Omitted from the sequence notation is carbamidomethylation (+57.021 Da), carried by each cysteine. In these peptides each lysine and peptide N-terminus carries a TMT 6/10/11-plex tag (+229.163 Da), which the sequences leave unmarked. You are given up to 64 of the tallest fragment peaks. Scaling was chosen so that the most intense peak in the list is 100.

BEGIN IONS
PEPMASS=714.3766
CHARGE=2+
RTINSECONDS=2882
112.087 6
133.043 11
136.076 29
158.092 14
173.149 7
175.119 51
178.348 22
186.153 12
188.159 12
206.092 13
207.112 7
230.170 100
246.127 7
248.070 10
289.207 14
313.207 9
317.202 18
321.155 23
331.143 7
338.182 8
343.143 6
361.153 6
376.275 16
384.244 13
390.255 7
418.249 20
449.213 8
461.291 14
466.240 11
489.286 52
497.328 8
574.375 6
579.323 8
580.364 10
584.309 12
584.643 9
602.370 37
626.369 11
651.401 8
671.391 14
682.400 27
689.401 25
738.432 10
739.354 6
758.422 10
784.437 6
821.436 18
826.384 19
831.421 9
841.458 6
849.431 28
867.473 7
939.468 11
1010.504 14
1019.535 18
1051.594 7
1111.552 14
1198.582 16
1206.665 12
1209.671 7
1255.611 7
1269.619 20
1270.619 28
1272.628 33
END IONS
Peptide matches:
1) STAISCIGAYR, 0.99
PTMs: only the fixed ones
Molecular formula: C58[13C]4H103N16[15N]O19S
Calculated mass: 1426.7441 Da
Precursor error: -3.8 ppm
Intensity explained: 63%
Cleavages seen: 10 of 10
Matched peaks: 230.170 [cleaved tag], 489.286 [b3], 175.119 [y1], 602.370 [b4], 136.076 [immonium Y], 849.431 [b6], 689.401 [b5], 321.155 [y2-NH3], 418.249 [b2], 826.384 [y7], 317.202 [b1], 821.436 [a6], 1019.535 [b8], 461.291 [a3], 671.391 [b5-H2O], 158.092 [y1-NH3], 1111.552 [y10], 289.207 [a1], 1010.504 [y9], 133.043 [immonium C(cam)], 466.240 [y4], 939.468 [y8], 248.070 [internal SC], 831.421 [b6-H2O], 579.323 [y5], 338.182 [y2], 449.213 [y4-NH3], 390.255 [a2], 331.143 [internal CIG], 343.143 [internal ISC-H2O], 361.153 [internal ISC], 574.375 [a4], 112.087 [immonium R-NH3], 739.354 [y6]

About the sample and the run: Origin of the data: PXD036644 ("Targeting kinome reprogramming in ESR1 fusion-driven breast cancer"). Species in the dataset: Homo sapiens and Mus musculus. Experimental condition: material: patient-derived xenograft tumor; clinical group: ER-positive breast cancer; fraction: 04. Digestion: trypsin. MS instrument: LTQ Orbitrap | fragmentation: HCD.